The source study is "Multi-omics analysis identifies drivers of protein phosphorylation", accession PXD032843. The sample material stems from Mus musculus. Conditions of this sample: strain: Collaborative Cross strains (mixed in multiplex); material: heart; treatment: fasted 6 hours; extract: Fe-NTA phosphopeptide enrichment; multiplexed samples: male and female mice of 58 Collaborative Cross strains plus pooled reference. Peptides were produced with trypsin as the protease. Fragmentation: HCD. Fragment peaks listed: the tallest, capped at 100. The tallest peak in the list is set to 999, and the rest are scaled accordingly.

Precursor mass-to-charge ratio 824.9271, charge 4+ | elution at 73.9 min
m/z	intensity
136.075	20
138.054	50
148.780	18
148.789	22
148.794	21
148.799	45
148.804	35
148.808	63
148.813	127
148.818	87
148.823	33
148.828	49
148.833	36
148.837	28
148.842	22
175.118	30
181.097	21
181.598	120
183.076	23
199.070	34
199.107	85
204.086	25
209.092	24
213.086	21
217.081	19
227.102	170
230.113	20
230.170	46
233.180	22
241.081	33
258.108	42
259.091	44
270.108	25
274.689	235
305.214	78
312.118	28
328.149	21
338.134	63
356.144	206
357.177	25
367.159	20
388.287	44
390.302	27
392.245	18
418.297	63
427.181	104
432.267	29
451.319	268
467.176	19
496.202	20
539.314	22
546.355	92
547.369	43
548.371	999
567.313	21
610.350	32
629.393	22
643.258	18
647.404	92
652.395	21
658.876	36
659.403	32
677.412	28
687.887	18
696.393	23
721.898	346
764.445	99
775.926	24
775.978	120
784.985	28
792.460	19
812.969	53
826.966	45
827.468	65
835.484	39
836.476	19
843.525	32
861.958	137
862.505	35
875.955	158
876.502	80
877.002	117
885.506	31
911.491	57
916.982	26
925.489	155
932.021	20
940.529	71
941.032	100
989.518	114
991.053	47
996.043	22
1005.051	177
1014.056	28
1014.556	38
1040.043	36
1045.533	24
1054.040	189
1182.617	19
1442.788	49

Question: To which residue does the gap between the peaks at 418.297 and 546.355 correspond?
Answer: The residue mass of glutamine (Q) is 128.059, which matches the gap of 128.058.

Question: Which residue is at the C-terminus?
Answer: Residue: lysine (K).

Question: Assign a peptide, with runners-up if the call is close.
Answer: [TMTpro]-LQTPVTSERGS[Phospho]PIVQEPEEASEPK[TMTpro] (confidence 95%)

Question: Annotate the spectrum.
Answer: internal TP-H2O 181.097, internal SE-H2O 199.070, internal TP 199.107, internal EP-H2O 209.092, internal SE 217.081, internal EP 227.102, internal QT 230.113, internal EE-H2O 241.081, internal QE 258.108, internal EE 259.091, y2^2 274.689, tag ion 305.214, internal EPE-H2O 338.134, internal EPE 356.144, internal VQE 357.177, a1 390.302, b1 418.297, internal PEEA 427.181, y1 451.319, b2 546.355, y2 548.371, internal PIVQE 567.313, b3-H2O 629.393, internal PEEASE 643.258, b3 647.404, b9^2 658.876, y3-H2O 659.403, y3 677.412, b11-H3PO4^2 721.898, y4 764.445, b13-H3PO4^2 826.966, b13-H3PO4^2 13C 827.468, y5 835.484, b5 843.525, b13^2 875.955, b14-H3PO4^2 876.502, b14-H3PO4^2 13C 877.002, b14-NH3^2 916.982, b14^2 925.489, b15-H3PO4^2 940.529, b15-H3PO4^2 13C 941.032, b15^2 989.518, b16-H3PO4^2 1005.051, b16-NH3^2 1045.533, b16^2 1054.040, b19-H3PO4^2 1182.617, b11-H3PO4 1442.788

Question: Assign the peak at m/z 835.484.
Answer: The peak at m/z 835.484 is assigned to y5, which represents the last 5 residues (ASEPK), charge 1+.

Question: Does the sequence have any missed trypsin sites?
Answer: 1 left uncut: after R9.